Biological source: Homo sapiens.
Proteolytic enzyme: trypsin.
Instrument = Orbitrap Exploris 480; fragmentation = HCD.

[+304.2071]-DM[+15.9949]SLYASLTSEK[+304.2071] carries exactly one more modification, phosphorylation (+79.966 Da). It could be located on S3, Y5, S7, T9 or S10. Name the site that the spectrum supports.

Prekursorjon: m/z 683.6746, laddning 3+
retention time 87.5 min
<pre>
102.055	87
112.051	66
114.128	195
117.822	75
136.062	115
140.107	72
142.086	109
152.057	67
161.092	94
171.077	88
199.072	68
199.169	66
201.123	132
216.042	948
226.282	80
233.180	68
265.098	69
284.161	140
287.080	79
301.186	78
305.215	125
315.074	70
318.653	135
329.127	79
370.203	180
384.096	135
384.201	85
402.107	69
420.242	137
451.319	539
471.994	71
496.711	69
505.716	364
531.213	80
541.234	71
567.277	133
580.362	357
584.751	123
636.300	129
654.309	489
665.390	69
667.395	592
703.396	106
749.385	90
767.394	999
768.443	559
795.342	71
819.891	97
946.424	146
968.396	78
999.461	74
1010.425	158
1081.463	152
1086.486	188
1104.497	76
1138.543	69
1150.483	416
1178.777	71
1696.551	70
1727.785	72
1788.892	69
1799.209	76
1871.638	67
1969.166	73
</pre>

The site is Y5, and the peptide is written [+304.2071]-DM[+15.9949]SLY[+79.9663]ASLTSEK[+304.2071]. There is a fit between b3 at 654.309 and b4 at 767.394 and Y5, and none between b3 at 654.309 and b4 at 767.394 and S3. The evidence from b5 at 1010.425 and b6 at 1081.463 fits Y5 and not S7. Placement on Y5 fits y4 at 768.443, b5 at 1010.425 and b6 at 1081.463; placement on T9 does not.

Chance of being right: 0.99
Ions assigned:
102.055 → Imm-E
201.123 → SL internal
216.042 → Imm-Y(ph)
287.080 → Y[+79.9663]A-CO internal
305.215 → intact tag
315.074 → Y[+79.9663]A internal
384.096 → Y[+79.9663]AS-H2O internal
402.107 → Y[+79.9663]AS internal
420.242 → b1
451.319 → y1
567.277 → b2
580.362 → y2
636.300 → b3-H2O
654.309 → b3
667.395 → y3
703.396 → b4-CH4SO
749.385 → b4-H2O
767.394 → b4
768.443 → y4
946.424 → b5-CH4SO
1010.425 → b5
1081.463 → b6
1104.497 → b7-CH4SO
1150.483 → b7-H2O